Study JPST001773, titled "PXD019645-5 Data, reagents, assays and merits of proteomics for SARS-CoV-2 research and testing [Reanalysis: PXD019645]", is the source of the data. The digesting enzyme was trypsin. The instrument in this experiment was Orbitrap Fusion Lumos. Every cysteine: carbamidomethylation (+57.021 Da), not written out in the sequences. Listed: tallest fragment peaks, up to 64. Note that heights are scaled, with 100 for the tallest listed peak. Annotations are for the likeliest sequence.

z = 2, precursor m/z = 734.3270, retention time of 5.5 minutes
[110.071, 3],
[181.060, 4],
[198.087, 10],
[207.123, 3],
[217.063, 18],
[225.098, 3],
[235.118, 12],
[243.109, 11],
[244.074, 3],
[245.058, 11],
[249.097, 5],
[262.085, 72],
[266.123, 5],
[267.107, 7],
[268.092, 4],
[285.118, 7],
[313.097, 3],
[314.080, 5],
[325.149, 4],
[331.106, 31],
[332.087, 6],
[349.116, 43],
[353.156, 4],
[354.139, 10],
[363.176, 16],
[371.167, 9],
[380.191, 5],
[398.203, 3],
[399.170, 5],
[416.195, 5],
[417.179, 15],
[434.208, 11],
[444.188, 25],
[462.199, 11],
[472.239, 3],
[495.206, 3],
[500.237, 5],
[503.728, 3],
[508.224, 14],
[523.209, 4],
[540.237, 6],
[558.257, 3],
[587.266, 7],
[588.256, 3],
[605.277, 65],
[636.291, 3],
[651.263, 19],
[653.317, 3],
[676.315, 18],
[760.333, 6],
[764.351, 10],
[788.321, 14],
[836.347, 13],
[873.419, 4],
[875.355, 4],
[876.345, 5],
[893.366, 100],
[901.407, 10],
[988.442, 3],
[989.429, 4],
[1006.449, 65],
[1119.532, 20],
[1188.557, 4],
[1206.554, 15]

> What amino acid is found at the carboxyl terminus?
It is serine (S).

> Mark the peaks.
y2+ +HS at 243.109, y3+ +Q at 371.167, y4+ +H at 508.224, y5+ +P at 605.277, y6+ +A at 676.315, y7+ +C at 836.347, y8+ +G at 893.366, y9+ +L at 1006.449, y9++ at 503.728, y10+ +L at 1119.532, y11+ +S at 1206.554, b2+ +M[Oxidation]N at 262.085, b3+ +S at 349.116, b4+ +L at 462.199, y2-H2O+ at 225.098, y3-H2O+ at 353.156, y3-NH3+ at 354.139, y5-H2O+ at 587.266, y5-NH3+ at 588.256, y8-H2O+ at 875.355, y8-NH3+ at 876.345, y9-H2O+ at 988.442, y9-NH3+ at 989.429, y11-H2O+ at 1188.557, b2-CH4SO+ at 198.087, b2-H2O+ at 244.074, b2-NH3+ at 245.058, b3-CH4SO+ at 285.118, b3-H2O+ at 331.106, b3-NH3+ at 332.087, b4-CH4SO+ at 398.203, b4-H2O+ at 444.188, b5-NH3+ at 558.257, b10-H2O++ at 540.237, a4+ at 434.208, int PH-CO at 207.123, int PH at 235.118, int HQ at 266.123, int PHQ at 363.176, int PHQH at 500.237, imm(H) at 110.071

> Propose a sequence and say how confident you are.
1. M[Oxidation]NSLLGCAPHQHS | 99%